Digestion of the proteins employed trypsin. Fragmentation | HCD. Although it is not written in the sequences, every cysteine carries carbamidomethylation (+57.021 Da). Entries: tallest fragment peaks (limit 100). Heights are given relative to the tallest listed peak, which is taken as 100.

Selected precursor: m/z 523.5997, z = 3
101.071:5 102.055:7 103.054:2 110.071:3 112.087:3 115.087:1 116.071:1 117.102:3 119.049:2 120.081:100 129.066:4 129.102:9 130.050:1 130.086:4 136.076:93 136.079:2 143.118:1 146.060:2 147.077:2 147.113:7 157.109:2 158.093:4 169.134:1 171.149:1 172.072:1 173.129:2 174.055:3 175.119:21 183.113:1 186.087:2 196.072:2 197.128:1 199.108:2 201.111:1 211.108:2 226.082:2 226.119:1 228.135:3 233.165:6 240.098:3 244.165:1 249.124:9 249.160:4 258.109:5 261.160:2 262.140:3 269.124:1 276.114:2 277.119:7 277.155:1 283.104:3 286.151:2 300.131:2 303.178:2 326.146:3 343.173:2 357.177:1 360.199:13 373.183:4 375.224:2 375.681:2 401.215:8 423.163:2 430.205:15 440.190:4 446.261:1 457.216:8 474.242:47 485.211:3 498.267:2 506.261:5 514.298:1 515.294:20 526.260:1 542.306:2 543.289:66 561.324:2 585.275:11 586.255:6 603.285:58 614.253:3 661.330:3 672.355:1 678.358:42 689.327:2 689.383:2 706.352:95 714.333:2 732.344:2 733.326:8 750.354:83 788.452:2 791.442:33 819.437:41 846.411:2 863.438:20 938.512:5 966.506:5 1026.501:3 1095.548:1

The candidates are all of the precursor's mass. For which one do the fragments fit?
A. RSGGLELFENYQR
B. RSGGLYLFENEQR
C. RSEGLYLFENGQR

Choice C (RSEGLYLFENGQR). How many b and y ions match? 2 for A, 2 for B and 16 for C.

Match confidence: 0.99
Peaks accounted for: y1 +R 175.119, y2 +Q 303.178, y3 +G 360.199, y4 +N 474.242, y5 +E 603.285, y6 +F 750.354, y6++ 375.681, y7 +L 863.438, y8 +Y 1026.501, b3 +RSE 373.183, b4 +G 430.205, b5 +L 543.289, b6 +Y 706.352, b7 +L 819.437, b8 +F 966.506, b9 +E 1095.548, y1-H2O 157.109, y1-NH3 158.093, y2-NH3 286.151, y3-NH3 343.173, y4-NH3 457.216, y5-H2O 585.275, y5-NH3 586.255, y6-H2O 732.344, y6-NH3 733.326, y7-NH3 846.411, b5-NH3 526.260, b6-NH3 689.327, b7-H2O++ 401.215, a5 515.294, a6 678.358, a7 791.442, a8 938.512, internal NG 172.072, internal GQ 186.087, internal LF-CO 233.165, internal FE-CO 249.124, internal LY-CO 249.160, internal LF 261.160, internal FE 277.119, internal LY 277.155, internal NGQ 300.131, immonium Q 101.071, immonium E 102.055, immonium R-NH3 112.087, immonium F 120.081, immonium Y 136.076